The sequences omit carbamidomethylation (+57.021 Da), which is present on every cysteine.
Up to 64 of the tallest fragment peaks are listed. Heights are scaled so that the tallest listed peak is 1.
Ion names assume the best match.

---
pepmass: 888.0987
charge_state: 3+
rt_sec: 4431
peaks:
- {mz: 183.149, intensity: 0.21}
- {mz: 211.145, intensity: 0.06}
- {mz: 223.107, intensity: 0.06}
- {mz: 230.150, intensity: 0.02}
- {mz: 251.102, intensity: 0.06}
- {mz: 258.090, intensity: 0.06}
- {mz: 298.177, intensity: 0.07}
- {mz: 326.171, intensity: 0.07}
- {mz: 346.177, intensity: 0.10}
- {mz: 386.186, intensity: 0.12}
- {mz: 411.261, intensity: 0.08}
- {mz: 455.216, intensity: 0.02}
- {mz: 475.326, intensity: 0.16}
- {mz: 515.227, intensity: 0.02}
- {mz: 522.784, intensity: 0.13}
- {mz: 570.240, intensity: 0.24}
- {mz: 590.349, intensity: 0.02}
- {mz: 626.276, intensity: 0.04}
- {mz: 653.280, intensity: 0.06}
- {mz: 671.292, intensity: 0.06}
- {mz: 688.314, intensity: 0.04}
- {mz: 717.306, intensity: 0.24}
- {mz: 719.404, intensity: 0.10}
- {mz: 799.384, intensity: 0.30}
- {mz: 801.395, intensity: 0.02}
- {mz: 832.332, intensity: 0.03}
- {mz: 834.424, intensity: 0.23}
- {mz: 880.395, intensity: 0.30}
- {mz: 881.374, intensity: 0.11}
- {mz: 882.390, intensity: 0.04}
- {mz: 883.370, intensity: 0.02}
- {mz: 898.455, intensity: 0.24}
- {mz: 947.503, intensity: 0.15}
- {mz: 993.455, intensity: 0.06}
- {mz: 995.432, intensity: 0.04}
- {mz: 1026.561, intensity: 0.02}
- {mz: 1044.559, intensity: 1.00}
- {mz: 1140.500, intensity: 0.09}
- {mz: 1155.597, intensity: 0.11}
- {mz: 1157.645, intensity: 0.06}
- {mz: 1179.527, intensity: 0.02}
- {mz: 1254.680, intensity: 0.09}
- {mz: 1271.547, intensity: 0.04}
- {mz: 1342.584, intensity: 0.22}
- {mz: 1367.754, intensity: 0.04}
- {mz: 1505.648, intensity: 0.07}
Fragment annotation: 475.326: y4+; 590.349: y5+ +D; 834.424: y7+ +DE; 947.503: y8+ +L; 1044.559: y9+ +P; 522.784: y9++; 1157.645: y10+ +I; 251.102: b2+ +YS; 883.370: b7+; 1140.500: b9+ +KE; 1271.547: b10+ +M; 1342.584: b11+ +A; 1505.648: b12+ +Y; 346.177: b3-H2O+; 993.455: b8-H2O+; 223.107: a2+; 183.149: int(IP-CO); 211.145: int(IP); 230.150: int(TK); 258.090: int(PC); 326.171: int(PLD); 386.186: int(PCK); 455.216: int(PLDE); 515.227: int(PCKE); 570.240: int(PLDED); 671.292: int(PLDEDT); 717.306: int(PCKEMA)
First choice: YSLFDPCKEMAYIPLDEDTKVK - confident, 99%
Molecular formula: C120H184N26O38S2
Share of listed intensity explained: 67%
Precursor neutral mass: 2661.274 Da

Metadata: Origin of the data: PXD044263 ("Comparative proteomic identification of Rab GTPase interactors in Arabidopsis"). Organism(s): Arabidopsis thaliana. Recorded for this sample: strain: Col-0; material: roots; treatment: naphthyl acetic acid; dose: 5 µM; time: 3 days after treatment (17 days growth); medium: 0.3x Murashige and Skoog, 1% sucrose, liquid; extract: anti-GFP co-immunoprecipitation of crosslinked microsomes. Peptides were produced with trypsin as the protease. Measured on Q Exactive.